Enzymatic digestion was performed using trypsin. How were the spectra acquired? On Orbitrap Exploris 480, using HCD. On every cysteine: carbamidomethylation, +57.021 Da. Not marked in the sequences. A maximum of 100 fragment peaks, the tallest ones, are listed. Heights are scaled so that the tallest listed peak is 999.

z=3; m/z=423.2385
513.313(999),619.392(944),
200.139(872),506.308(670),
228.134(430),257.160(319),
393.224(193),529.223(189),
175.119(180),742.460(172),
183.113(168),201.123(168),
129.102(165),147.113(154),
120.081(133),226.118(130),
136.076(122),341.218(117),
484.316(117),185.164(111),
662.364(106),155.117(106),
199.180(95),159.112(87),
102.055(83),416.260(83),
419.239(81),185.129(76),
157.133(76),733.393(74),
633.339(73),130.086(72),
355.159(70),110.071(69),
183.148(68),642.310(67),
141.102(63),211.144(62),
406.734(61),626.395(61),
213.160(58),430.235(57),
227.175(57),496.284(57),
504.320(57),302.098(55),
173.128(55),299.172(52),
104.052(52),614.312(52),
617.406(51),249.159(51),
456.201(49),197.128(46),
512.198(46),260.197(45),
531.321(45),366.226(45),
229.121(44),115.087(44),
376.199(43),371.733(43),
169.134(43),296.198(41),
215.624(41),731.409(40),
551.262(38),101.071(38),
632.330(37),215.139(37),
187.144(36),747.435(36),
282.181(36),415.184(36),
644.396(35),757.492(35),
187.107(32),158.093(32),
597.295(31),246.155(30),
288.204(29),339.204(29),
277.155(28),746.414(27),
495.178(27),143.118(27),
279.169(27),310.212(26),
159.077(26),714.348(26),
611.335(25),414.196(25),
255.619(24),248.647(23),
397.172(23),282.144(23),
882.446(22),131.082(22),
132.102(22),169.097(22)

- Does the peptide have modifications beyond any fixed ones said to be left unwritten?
  None.

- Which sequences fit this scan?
  NLADDILPQLR
Confidence: 99%
Also possible: n/a

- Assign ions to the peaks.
  * 175.119 = y1
* 288.204 = y2
* 416.260 = y3
* 513.313 = y4
* 257.160 = y4²⁺
* 626.395 = y5
* 228.134 = b2
* 299.172 = b3
* 414.196 = b4
* 529.223 = b5
* 642.310 = b6
* 158.093 = y1-NH3
* 496.284 = y4-NH3
* 248.647 = y4-NH3²⁺
* 419.239 = y7-NH3²⁺
* 282.144 = b3-NH3
* 397.172 = b4-NH3
* 512.198 = b5-NH3
* 200.139 = a2
* 614.312 = a6
* 302.098 = internal ADD
* 339.204 = internal LPQ
* 415.184 = internal LADD
* 101.071 = imm. Q
Apparently also in the isolation window: NLILFAR (2+), giving y2 246.155, b3 341.218, y3 393.224, y4 506.308, y5 619.392